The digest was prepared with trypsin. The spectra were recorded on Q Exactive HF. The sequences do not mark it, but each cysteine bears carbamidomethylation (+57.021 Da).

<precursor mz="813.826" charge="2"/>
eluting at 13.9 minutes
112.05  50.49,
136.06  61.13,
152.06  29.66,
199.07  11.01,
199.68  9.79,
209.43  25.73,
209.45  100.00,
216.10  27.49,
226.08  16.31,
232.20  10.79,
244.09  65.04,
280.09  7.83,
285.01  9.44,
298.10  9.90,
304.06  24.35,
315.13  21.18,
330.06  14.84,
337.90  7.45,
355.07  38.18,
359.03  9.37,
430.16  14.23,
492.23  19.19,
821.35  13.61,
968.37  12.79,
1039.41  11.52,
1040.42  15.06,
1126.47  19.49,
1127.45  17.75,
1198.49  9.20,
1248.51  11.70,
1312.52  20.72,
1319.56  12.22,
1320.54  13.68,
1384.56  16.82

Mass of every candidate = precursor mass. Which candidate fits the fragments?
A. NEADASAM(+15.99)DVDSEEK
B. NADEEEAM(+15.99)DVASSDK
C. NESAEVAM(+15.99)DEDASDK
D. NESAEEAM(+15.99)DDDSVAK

NEADASAM(+15.99)DVDSEEK, candidate A. b and y ions matched to peaks: 9 for A, 1 for B, 1 for C and 1 for D.

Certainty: 99%
Peak assignments: a(2) 216.10; b(2)-H2O 226.08; b(2) 244.09; b(3)-NH3 298.10; b(3) 315.13; b(4) 430.16; y(4) 492.23; y(7) 821.35; y(8) 968.37; y(9) 1039.41; y(10) 1126.47; y(12) 1312.52; y(13)-CH4SO 1319.56